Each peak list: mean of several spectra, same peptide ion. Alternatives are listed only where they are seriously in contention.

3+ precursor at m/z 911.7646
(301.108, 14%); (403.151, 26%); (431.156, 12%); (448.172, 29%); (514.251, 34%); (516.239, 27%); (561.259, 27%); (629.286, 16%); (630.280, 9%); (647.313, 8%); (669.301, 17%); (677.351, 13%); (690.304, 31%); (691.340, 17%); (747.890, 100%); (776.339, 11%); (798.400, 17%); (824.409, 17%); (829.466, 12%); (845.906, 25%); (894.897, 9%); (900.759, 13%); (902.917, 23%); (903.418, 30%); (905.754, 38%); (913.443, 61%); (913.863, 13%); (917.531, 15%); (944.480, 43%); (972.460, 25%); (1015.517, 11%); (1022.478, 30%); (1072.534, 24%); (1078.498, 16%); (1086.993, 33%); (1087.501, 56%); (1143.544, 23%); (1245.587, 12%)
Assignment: QDGFIETSFDTISGYGAN(deam)GAIIHYR (prob. 90%)
Modified residues: deamidation on N18; Formula: C122H177N31O41; Calculated mass: 2732.2718 Da; Explained intensity: 46%; Bonds covered: 9 of 24; Order not fixed by the main ion series: Q1-D2, T7-Y15, G19-R25
Peak labels: 829.466: y7 | 944.480: y8 | 1015.517: y9 | 1072.534: y10 | 1022.478: y19++ | 1086.993: y20++ | 1143.544: y21++ | 1245.587: y23++ | 301.108: b3 | 448.172: b4 | 561.259: b5 | 690.304: b6 | 845.906: y16-H2O++ | 1078.498: y20-NH3++ | 431.156: b4-NH3 | 905.754: precursor-H2O+++ | 1087.501: y20++ iso1

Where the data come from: The analysed material came from Zea mays. The data were collected using CID fragmentation.